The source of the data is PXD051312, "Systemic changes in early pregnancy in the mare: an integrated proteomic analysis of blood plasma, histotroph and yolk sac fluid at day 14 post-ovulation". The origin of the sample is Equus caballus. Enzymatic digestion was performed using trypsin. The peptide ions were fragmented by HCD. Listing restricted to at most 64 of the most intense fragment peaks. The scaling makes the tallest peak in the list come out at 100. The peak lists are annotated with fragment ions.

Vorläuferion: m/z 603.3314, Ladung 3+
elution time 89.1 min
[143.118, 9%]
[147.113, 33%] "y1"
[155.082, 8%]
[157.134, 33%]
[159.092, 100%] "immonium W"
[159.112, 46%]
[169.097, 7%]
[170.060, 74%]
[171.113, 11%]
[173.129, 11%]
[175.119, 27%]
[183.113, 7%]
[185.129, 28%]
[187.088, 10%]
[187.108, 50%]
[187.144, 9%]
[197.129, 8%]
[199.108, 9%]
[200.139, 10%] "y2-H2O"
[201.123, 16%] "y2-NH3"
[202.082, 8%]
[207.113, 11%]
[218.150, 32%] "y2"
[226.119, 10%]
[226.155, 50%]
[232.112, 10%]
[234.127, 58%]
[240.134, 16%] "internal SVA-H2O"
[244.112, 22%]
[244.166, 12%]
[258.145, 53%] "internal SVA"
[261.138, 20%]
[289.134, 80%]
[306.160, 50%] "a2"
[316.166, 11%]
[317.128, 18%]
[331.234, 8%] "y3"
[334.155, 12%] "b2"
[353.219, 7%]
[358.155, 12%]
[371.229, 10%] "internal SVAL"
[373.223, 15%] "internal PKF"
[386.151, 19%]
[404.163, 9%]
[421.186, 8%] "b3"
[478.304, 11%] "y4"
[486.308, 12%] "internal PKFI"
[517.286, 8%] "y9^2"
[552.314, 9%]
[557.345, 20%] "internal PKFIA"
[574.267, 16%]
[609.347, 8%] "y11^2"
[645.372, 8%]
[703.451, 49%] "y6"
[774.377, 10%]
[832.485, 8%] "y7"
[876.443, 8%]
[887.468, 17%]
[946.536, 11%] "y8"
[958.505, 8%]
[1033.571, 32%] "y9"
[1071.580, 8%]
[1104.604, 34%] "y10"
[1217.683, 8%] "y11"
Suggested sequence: WFSVALASNEPKFIAK
Certainty: 99%
Mods: none
Precursor mass error: +3.0 ppm
Cleavages seen: 12 of 15
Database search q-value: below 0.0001
Observed mass: 1806.972 Da
Stretches of unproven order: W1-F2, V4-A5, P11-K12